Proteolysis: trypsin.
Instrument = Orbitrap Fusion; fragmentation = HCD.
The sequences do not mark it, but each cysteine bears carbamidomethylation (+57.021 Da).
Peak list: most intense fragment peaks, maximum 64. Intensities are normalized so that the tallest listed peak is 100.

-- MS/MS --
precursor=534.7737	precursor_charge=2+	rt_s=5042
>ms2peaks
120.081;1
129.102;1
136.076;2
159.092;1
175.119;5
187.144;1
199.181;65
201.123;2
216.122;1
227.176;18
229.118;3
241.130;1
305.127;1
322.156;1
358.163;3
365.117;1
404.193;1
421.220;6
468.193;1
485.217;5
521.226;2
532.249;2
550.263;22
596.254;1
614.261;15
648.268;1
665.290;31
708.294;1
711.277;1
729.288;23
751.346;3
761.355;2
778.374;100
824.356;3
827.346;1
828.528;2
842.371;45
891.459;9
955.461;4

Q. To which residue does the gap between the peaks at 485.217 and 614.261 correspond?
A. The spacing comes out at 129.044. That corresponds to glutamate (E), residue mass 129.043.

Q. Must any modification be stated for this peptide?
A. Yes, the peptide has oxidation on M7.

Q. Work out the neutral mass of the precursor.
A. It comes to 1067.533 Da, via (m/z − 1.00728) × 2.

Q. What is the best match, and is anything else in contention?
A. LILDEYM[+15.9949]R (high)

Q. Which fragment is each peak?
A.
175.119 y1+ +R
322.156 y2+ +M[+15.9949]
485.217 y3+ +Y
614.261 y4+ +E
729.288 y5+ +D
842.371 y6+ +L
955.461 y7+ +I
227.176 b2+ +LI
305.127 y2-NH3+
421.220 y3-CH4SO+
468.193 y3-NH3+
550.263 y4-CH4SO+
596.254 y4-H2O+
665.290 y5-CH4SO+
711.277 y5-H2O+
778.374 y6-CH4SO+
824.356 y6-H2O+
891.459 y7-CH4SO+
199.181 a2+
201.123 int. LD-CO
229.118 int. LD
358.163 int. LDE
521.226 int. LDEY
136.076 immonium Y

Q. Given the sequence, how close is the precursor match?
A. theoretical_mz=534.7733; error=+0.7 ppm.

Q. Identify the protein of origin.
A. S-adenosylmethionine-dependent nucleotide dehydratase RSAD2 (RSAD2, Q8WXG1), residues 302 to 309.